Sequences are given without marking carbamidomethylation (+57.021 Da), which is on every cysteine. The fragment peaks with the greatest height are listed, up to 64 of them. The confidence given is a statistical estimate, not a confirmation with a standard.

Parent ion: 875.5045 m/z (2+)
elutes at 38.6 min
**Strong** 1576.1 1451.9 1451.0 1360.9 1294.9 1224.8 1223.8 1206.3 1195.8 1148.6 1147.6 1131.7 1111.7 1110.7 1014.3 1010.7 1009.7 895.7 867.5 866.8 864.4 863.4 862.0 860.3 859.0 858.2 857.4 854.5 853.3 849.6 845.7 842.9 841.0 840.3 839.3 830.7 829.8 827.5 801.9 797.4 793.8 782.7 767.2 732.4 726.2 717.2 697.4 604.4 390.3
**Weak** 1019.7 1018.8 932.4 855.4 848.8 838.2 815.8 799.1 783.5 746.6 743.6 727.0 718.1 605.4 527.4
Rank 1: WLGGLLTNYKTISKR
Confidence in the match: moderate, 75%
Not ruled out: WLGGILTNYKTISKR (very weak, 25%)
Leucine and isoleucine cannot be told apart here.
Peak assignments for the leading candidate:
390.3  y3
527.4  b5
604.4  y5
605.4  y5 iso1
726.2  y13^2+
782.7  y14^2+
866.8  parent-18^2+
895.7  y7
1009.7  y8
1010.7  y8 iso1
1018.8  b9
1110.7  y9
1111.7  y9 iso1
1223.8  y10
1224.8  y10 iso1
1360.9  b12
1451.0  y13
1451.9  y13 iso1
1576.1  b14

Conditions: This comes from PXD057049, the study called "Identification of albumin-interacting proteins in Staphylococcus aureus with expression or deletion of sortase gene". Sample source (organism): Staphylococcus aureus. Experimental condition: genotype: wild type; treatment: albumin bait; extract: albumin pull-down. Protease: trypsin. Instrument: LTQ Orbitrap Elite, CID. Fragment tolerance: 0.5 m/z.